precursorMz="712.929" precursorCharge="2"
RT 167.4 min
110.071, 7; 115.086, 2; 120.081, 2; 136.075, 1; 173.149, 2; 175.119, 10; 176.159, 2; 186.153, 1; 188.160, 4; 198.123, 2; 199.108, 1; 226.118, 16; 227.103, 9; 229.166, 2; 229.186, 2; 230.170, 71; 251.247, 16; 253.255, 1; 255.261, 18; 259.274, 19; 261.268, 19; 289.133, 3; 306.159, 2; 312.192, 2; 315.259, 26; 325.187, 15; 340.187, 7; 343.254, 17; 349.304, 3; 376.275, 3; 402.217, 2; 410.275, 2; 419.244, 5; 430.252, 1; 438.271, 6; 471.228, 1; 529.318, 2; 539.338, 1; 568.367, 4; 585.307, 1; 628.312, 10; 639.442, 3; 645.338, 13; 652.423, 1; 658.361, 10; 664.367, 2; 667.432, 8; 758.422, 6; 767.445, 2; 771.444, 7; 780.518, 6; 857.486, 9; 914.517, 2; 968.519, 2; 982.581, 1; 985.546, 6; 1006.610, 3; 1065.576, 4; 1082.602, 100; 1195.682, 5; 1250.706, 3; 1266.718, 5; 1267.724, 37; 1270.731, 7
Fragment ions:
y1 +R	175.119
y2 +M	306.159
y3 +I	419.244
y5 +PE	645.338
y6 +L	758.422
y7 +V	857.486
y8 +Q	985.546
y9 +P	1082.602
b1 +[TMT6plex]-I	343.254
b3 +PQ	568.367
b4 +V	667.432
b5 +L	780.518
b7 +PE	1006.610
y2-NH3	289.133
y3-NH3	402.217
y5-NH3	628.312
y8-NH3	968.519
y9-NH3	1065.576
a1	315.259
a4	639.442
int. PQ-CO	198.123
int. PE-CO	199.108
int. PQ	226.118
int. PE	227.103
int. PQV	325.187
int. LPE	340.187
int. PQVL	438.271
int. PEIM	471.228
int. PQVLPE	664.367
intact tag	230.170
ID: [TMT6plex]-IPQVLPEIMR
Estimated confidence: very high
Other possibilities: -
Mods: a TMT 6/10/11-plex tag on the N-terminus | Theoretical neutral mass: 1423.8424 Da | Matched intensity: 66% | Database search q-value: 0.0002 | Source protein: Uncharacterized protein (MGAL_10B060904, A0A8B6ECQ5) | Organism: Mytilus galloprovincialis | Neutral mass: 1423.843 Da

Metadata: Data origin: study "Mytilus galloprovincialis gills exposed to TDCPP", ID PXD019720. Sample organism: Mytilus galloprovincialis. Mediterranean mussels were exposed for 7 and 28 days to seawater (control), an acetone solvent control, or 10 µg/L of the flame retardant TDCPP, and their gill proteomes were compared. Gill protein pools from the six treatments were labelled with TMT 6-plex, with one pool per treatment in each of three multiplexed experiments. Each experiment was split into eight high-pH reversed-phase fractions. Sample details: run type: fraction series; material: gills; mixed conditions: control, solvent control (acetone) and TDCPP 10 µg/L at 7 and 28 days; extract: high pH reversed-phase peptide fraction; fraction: fraction 7. Digestion protease: trypsin. Measurements were performed with LTQ Orbitrap Elite as the instrument.